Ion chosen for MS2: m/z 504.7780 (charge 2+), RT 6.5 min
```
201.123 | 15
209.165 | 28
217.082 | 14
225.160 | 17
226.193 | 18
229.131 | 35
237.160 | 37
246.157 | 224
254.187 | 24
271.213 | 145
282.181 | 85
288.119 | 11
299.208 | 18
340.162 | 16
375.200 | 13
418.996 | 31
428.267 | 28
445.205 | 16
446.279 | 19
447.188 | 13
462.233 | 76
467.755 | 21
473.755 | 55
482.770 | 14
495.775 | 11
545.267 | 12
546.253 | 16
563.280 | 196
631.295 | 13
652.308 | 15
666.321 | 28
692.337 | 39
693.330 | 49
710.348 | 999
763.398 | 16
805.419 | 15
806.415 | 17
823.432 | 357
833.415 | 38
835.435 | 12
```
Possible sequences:
1. (cam)-KIFTSEAR: 60%
2. K(cam)IFTSEAR: 30%
The site of the modification is ambiguous.
Labelled peaks, taking the likeliest candidate: int. SE = 217.082, y2-NH3 = 229.131, y2 = 246.157, a2 = 271.213, b2-NH3 = 282.181, int. SEA = 288.119, b2 = 299.208, y3 = 375.200, b3-H2O = 428.267, y4-NH3 = 445.205, b3 = 446.279, y4 = 462.233, p-H2O++ = 495.775, y5-H2O = 545.267, y5-NH3 = 546.253, y5 = 563.280, y6-H2O = 692.337, y6 = 710.348, b6 = 763.398, y7-H2O = 805.419, y7 = 823.432

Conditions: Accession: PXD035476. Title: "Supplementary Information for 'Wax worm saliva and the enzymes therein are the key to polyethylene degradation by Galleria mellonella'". The material is from Galleria mellonella. Recorded for this sample: material: saliva; time: larva; medium: beeswax. Digestion of the proteins employed trypsin. Which instrument? Q Exactive HF.